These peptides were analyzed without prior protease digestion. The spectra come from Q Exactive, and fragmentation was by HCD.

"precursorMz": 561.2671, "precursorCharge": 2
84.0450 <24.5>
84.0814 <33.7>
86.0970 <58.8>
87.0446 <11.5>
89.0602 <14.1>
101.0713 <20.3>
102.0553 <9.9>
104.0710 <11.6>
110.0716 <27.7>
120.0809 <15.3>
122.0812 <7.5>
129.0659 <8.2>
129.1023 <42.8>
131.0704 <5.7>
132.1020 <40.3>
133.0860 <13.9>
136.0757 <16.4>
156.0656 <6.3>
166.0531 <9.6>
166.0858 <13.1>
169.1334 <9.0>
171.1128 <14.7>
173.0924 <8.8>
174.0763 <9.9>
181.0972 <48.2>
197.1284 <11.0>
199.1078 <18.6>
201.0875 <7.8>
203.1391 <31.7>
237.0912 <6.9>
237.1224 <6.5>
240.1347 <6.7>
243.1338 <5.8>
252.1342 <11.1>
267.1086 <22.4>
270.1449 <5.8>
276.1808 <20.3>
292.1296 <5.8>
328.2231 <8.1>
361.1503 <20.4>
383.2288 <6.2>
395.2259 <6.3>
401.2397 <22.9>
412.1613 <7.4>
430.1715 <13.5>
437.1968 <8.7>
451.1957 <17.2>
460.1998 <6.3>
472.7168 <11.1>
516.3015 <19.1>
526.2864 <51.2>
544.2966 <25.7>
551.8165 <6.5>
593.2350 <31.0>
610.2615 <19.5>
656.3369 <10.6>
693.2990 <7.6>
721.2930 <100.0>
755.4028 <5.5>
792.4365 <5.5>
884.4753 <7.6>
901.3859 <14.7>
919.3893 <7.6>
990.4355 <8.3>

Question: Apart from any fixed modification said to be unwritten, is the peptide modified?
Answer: No.

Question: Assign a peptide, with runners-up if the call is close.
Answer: {"HEYYQPTAL": "very strong"}

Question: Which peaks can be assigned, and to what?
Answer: b5 (721.2930), imm. L/I (86.0970), int PT-H2O (181.0972), y1 (132.1020), y2 (203.1391), b4 (593.2350), imm. H (110.0716), imm. E-H2O (84.0450), y4 (401.2397), b2 (267.1086), b5++ (361.1503), imm. Q (101.0713), int PT (199.1078), b7-H2O++ (451.1957), imm. Y (136.0757), int PT-CO (171.1128), b7-H2O (901.3859), b3 (430.1715), int PTA-H2O (252.1342), imm. E (102.0553), int TA (173.0924), b8 (990.4355), b7 (919.3893), a5 (693.2990), b3-H2O (412.1613), b7++ (460.1998), y4-H2O (383.2288), int YQ (292.1296), int PTA (270.1449)

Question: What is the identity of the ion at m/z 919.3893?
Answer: The signal at m/z 919.3893 corresponds to b7, namely the first 7 residues (HEYYQPT), charge 1+.

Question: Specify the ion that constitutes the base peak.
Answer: You are looking at b5 at m/z 721.2930, which corresponds to the first 5 residues (HEYYQ), charge 1+.